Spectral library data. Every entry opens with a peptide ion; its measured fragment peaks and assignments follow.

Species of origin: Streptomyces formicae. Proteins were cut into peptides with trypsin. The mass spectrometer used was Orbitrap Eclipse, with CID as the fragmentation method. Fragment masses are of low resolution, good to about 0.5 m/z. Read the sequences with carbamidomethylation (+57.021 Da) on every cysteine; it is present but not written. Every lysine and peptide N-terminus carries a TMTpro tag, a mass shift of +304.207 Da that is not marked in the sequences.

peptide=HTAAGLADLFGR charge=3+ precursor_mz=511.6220
(207.61,3%)
(221.61,5%) <b1++>
(232.14,6%) <y2>
(249.10,4%)
(250.16,4%)
(263.10,18%)
(271.68,3%)
(272.12,12%) <b2++>
(284.66,6%)
(285.62,10%)
(298.73,23%)
(307.67,25%) <b3++>
(308.13,4%)
(321.18,4%)
(334.15,6%)
(342.64,2%)
(343.15,41%) <b4++>
(343.68,6%)
(349.67,3%)
(362.75,9%)
(363.28,4%)
(371.21,3%)
(371.73,78%) <b5++>
(372.29,8%)
(379.20,18%) <y3>
(396.18,3%) <y7++>
(405.31,5%)
(414.37,40%) <a1>
(419.31,17%) <b6-H2O++>
(419.78,3%)
(428.23,70%) <b6++>
(428.79,8%)
(442.27,14%) <b1>
(454.76,10%) <b7-H2O++>
(460.18,3%) <y9++>
(463.37,4%)
(463.81,50%) <b7++>
(464.30,8%)
(492.28,23%) <y4>
(493.35,4%) <y4 M+1>
(499.55,3%)
(499.87,4%)
(505.27,4%)
(505.69,100%) <precursor-H2O+++>
(521.36,32%) <b8++>
(563.78,3%)
(568.76,3%)
(577.81,17%) <b9++>
(578.32,4%)
(607.33,53%) <y5>
(608.31,9%) <y5 M+1>
(614.29,5%) <b3>
(651.30,5%)
(678.35,80%) <y6>
(679.33,14%) <y6 M+1>
(679.80,3%)
(685.40,3%) <b4>
(742.43,3%) <b5>
(791.44,13%) <y7>
(792.47,4%) <y7 M+1>
(848.46,33%) <y8>
(849.46,9%) <y8 M+1>
(919.53,32%) <y9>
(920.46,6%) <y9 M+1>
Confidence in the match: 0.99

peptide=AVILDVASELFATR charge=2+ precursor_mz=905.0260
(376.28,25%) <b1>
(458.78,10%)
(475.35,32%) <b2>
(476.31,9%) <b2 M+1>
(494.29,11%) <y4>
(588.32,15%) <b3>
(588.63,10%)
(589.52,8%)
(598.38,8%)
(616.63,9%)
(622.33,30%)
(694.40,19%)
(701.45,17%) <b4>
(702.36,14%)
(721.36,20%)
(730.92,8%)
(731.38,9%)
(760.49,8%)
(786.91,8%)
(787.39,26%)
(790.51,13%)
(816.48,42%) <b5>
(817.61,32%)
(818.32,14%)
(830.93,12%)
(831.90,35%)
(844.99,31%)
(845.45,15%)
(854.69,13%)
(860.89,22%)
(861.41,35%)
(869.36,19%)
(870.34,19%)
(870.70,25%)
(877.49,13%) <y8-NH3>
(884.39,12%)
(887.52,100%) <a6>
(889.33,12%)
(894.48,13%) <y8>
(895.52,13%)
(896.52,12%)
(987.68,11%)
(993.55,42%) <y9>
(994.52,55%)
(1090.51,8%) <y10-H2O>
(1108.61,19%) <y10>
(1109.61,30%)
(1203.69,12%) <y11-H2O>
(1221.74,12%) <y11>
(1222.72,43%)
(1316.87,15%)
(1334.82,17%) <y12>
(1335.78,69%)
(1433.82,13%) <y13>
(1434.85,46%)
(1435.83,11%)
(1580.94,11%)
(1648.89,15%)
(1649.97,41%)
(1651.91,10%)
(1652.95,40%)
(1653.97,44%)
(1654.94,55%)
(1655.92,31%)
Confidence in the match: 0.99

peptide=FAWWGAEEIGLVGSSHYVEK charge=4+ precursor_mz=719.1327
(281.76,5%)
(451.33,20%) <y1>
(490.32,6%) <y5++>
(490.80,8%)
(503.23,9%)
(509.35,22%)
(512.21,5%)
(533.77,7%) <y6++>
(559.33,5%)
(577.28,20%) <y7++ or b7++>
(577.86,10%)
(580.38,82%) <y2>
(581.38,19%) <y2 M+1>
(605.76,27%)
(606.32,28%)
(606.91,6%)
(641.24,8%)
(641.81,7%)
(650.96,9%)
(655.31,10%)
(655.85,10%)
(672.23,9%)
(679.40,5%) <y3>
(684.29,5%)
(691.43,46%) <b3-H2O>
(693.54,5%)
(697.84,9%)
(698.31,8%)
(701.39,8%)
(702.24,6%)
(709.36,6%) <b3>
(710.43,11%)
(726.27,11%) <b10++>
(726.80,10%)
(732.60,11%)
(740.46,24%) <y11++>
(740.96,7%)
(756.33,7%)
(765.70,100%)
(766.42,7%)
(782.91,24%) <b11++>
(783.38,16%)
(783.89,6%)
(796.91,8%) <y12++>
(797.55,8%)
(808.70,8%)
(809.05,6%)
(832.44,24%) <b12++>
(832.93,21%)
(860.87,18%) <b13++>
(861.47,20%)
(861.94,8%)
(904.41,5%) <b14++>
(1016.52,17%)
(1016.98,23%) <b16++>
(1017.53,16%)
(1023.57,6%) <b6>
(1098.02,21%)
(1098.55,31%) <b17++>
(1099.03,17%)
(1099.47,5%)
(1147.56,9%) <b18++>
(1148.09,11%)
(1148.52,5%)
Confidence in the match: 0.99

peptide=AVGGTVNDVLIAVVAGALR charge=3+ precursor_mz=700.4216
(288.19,5%) <y2>
(359.23,9%) <y3>
(416.32,63%) <y4>
(417.24,7%) <y4 M+1>
(451.31,3%)
(482.20,2%)
(486.19,3%)
(487.29,18%) <y5>
(488.35,5%) <y5 M+1>
(509.74,12%) <b8++>
(510.33,3%)
(544.26,3%)
(545.31,3%)
(553.26,3%)
(559.35,27%) <b9++>
(559.88,5%)
(568.27,3%)
(586.34,17%) <y6>
(587.36,5%) <y6 M+1>
(615.90,36%) <b10++>
(616.44,7%)
(626.24,3%)
(628.27,4%)
(640.49,5%)
(646.37,5%)
(647.30,10%)
(654.32,6%)
(656.36,10%) <y13++>
(663.40,6%) <b11-H2O++>
(664.35,19%)
(665.33,9%)
(672.53,40%) <b11++>
(677.40,4%)
(678.90,4%)
(682.37,100%)
(683.34,14%)
(685.44,22%) <y7>
(686.52,6%) <y7 M+1>
(691.35,7%)
(707.98,27%) <b12++>
(708.53,3%)
(718.47,2%)
(756.51,14%) <y8>
(757.52,47%) <b13++>
(758.09,14%)
(789.47,3%) <b6>
(806.45,3%)
(806.96,58%) <b14++>
(807.49,35%)
(842.50,50%) <b15++>
(843.08,44%)
(869.56,11%) <y9>
(870.53,4%) <y9 M+1>
(871.07,19%) <b16++>
(871.59,5%)
(906.57,19%) <b17++>
(907.18,6%)
(963.07,4%) <b18++>
(963.51,4%)
(982.63,8%) <y10>
(983.65,4%) <y10 M+1>
(1018.53,3%) <b8>
(1117.62,4%) <b9>
(1230.70,3%) <b10>
Confidence in the match: 0.99